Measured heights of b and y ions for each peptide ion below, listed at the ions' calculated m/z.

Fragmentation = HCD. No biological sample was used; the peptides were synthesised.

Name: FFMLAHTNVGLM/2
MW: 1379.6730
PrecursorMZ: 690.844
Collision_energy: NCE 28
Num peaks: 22
150.058 74 y1
263.142 31 y2
295.144 51 b2
320.164 8 y3
419.232 4 y4
426.185 15 b3
481.731 8 b8(2+)
531.266 8 b9(2+)
533.275 2 y5
559.776 19 b10(2+)
616.318 3 b11(2+)
747.365 8 b6
771.382 6 y7
842.419 13 y8
848.412 9 b7
955.503 13 y9
962.455 18 b8
1061.524 34 b9
1086.543 30 y10
1118.545 100 b10
1231.629 33 b11
1233.612 3 y11

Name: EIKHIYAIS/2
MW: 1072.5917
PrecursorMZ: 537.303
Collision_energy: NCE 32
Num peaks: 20
106.050 26 y1
110.071 12 immonium H
219.134 57 y2
243.134 8 b2
254.648 1 b4(2+)
290.171 4 y3
311.190 4 b5(2+)
371.229 2 b3
392.721 15 b6(2+)
416.240 2 y7(2+)
428.240 49 b7(2+)
472.782 2 y8(2+)
484.782 18 b8(2+)
508.288 17 b4
621.372 36 b5
703.377 2 y6
784.435 23 b6
831.472 11 y7
855.472 100 b7
968.556 7 b8

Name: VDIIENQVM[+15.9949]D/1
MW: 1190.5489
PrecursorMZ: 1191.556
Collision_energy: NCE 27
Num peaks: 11
281.080 45 y2
328.187 48 b3
380.149 40 y3
441.271 14 b4
508.207 15 y4
570.313 29 b5
622.250 35 y5
684.356 37 b6
751.293 18 y6
812.415 100 b7
911.483 51 b8

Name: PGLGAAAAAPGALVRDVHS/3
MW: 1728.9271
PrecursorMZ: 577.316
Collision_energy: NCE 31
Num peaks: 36
106.050 2 y1
155.081 68 b2
243.109 22 y2
268.166 34 b3
325.187 18 b4
342.177 39 y3
396.224 28 b5
448.751 1 y8(2+)
457.204 1 y4
467.261 22 b6
477.262 2 y9(2+)
525.788 100 y10(2+)
538.298 26 b7
561.307 28 y11(2+)
596.825 20 y12(2+)
609.336 20 b8
613.305 5 y5
632.344 29 y13(2+)
667.862 26 y14(2+)
680.373 14 b9
694.886 26 b16(2+)
703.381 10 y15(2+)
712.374 9 y6
731.892 28 y16(2+)
744.420 21 b17(2+)
788.434 8 y17(2+)
816.944 12 y18(2+)
825.458 8 y7
834.447 2 b11
896.495 4 y8
905.484 2 b12
953.516 10 y9
1050.569 71 y10
1121.606 13 y11
1192.643 8 y12
1263.680 3 y13

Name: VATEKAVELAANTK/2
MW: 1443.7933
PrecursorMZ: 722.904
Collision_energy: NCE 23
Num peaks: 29
147.113 9 y1
171.113 10 b2
248.160 20 y2
272.160 10 b3
362.203 22 y3
401.203 26 b4
433.241 33 y4
504.278 27 y5
506.787 4 b10(2+)
522.806 17 y10(2+)
529.298 26 b5
587.327 17 y11(2+)
599.327 6 b12(2+)
600.335 42 b6
617.362 29 y6
637.851 100 y12(2+)
649.851 20 b13(2+)
673.370 38 y13(2+)
699.404 33 b7
746.404 45 y7
828.446 21 b8
845.473 39 y8
916.510 73 y9
941.530 16 b9
1012.567 18 b10
1044.605 21 y10
1083.604 9 b11
1173.647 6 y11
1197.647 9 b12

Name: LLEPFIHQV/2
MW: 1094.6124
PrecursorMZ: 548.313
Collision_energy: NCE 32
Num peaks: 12
118.086 3 y1
227.175 96 b2
246.145 9 y2
322.182 3 y5(2+)
356.218 12 b3
370.708 27 y6(2+)
383.204 74 y3
496.288 23 y4
643.356 17 y5
740.409 100 y6
869.452 18 y7
982.536 6 y8

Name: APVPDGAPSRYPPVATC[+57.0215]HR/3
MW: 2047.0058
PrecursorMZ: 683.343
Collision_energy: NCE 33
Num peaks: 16
169.097 36 b2
175.119 12 y1
268.166 6 b3
469.237 2 y8(2+)
644.293 4 y5
653.333 1 b13(2+)
720.862 16 y12(2+)
756.380 3 y13(2+)
784.891 53 y14(2+)
840.414 4 y7
842.405 15 y15(2+)
890.931 100 y16(2+)
937.467 6 y8
940.465 10 y17(2+)
1100.531 3 y9
1208.606 2 b12

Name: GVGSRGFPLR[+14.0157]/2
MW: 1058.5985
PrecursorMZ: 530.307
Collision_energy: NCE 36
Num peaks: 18
157.097 24 b2
189.135 100 y1
214.119 7 b3
301.151 2 b4
302.219 5 y2
331.174 1 b7(2+)
379.701 11 b8(2+)
380.235 1 y6(2+)
399.271 31 y3
423.751 3 y7(2+)
452.262 5 y8(2+)
457.252 12 b5
514.273 5 b6
546.340 9 y4
603.361 48 y5
661.342 33 b7
758.394 3 b8
871.478 43 b9

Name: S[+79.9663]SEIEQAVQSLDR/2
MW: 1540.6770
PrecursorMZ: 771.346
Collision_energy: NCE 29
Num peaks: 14
175.119 33 y1
255.038 11 b2
290.146 12 y2
384.080 40 b3
403.230 9 y3
490.262 38 y4
497.164 6 b4
579.809 8 y10(2+)
618.321 51 y5
717.389 59 y6
788.426 56 y7
916.485 67 y8
1045.527 100 y9
1158.611 71 y10

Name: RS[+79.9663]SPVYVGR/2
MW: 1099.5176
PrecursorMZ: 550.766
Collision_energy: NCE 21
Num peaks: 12
175.119 31 y1
232.140 61 y2
324.107 85 b2
331.209 20 y3
411.139 23 b3
494.272 40 y4
607.260 28 b5
690.393 84 y6
770.323 27 b6
777.425 100 y7
869.392 59 b7
926.413 38 b8

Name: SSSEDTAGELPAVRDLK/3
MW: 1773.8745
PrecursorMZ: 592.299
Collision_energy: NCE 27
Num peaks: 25
147.113 5 y1
175.071 24 b2
260.197 21 y2
262.103 1 b3
391.146 3 b4
399.745 10 y7(2+)
456.287 7 y8(2+)
506.173 2 b5
520.809 2 y9(2+)
531.325 2 y4
549.319 26 y10(2+)
584.838 26 y11(2+)
607.221 2 b6
630.393 2 y5
635.362 31 y12(2+)
692.875 64 y13(2+)
701.430 2 y6
757.396 35 y14(2+)
798.483 30 y7
800.912 100 y15(2+)
844.429 11 y16(2+)
864.322 2 b9
911.567 5 y8
1097.631 5 y10
1168.668 1 y11

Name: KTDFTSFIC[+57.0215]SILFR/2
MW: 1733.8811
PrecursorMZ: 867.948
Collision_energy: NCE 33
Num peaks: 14
175.119 47 y1
322.187 7 y2
345.177 23 b3
435.271 10 y3
635.388 9 y5
680.325 7 b6
795.418 69 y6
908.502 54 y7
1055.571 65 y8
1142.603 100 y9
1243.650 78 y10
1390.719 55 y11
1505.746 40 y12
1606.793 25 y13

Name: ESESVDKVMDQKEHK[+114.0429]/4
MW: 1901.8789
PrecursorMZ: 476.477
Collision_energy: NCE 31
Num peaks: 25
217.082 35 b2
261.156 40 y1
328.180 4 y4(2+)
392.209 46 y5(2+)
398.215 17 y2
419.552 7 y9(3+)
449.723 40 y6(2+)
457.894 33 y10(3+)
490.917 27 y11(3+)
515.243 49 y7(2+)
519.928 100 y12(3+)
527.257 14 y3
562.942 12 y13(3+)
564.777 34 y8(2+)
591.953 20 y14(3+)
628.824 29 y9(2+)
655.352 15 y4
686.338 78 y10(2+)
735.872 12 y11(2+)
775.347 24 b7
779.388 24 y12(2+)
783.411 9 y5
821.872 7 b14(2+)
898.438 14 y6
1029.478 10 y7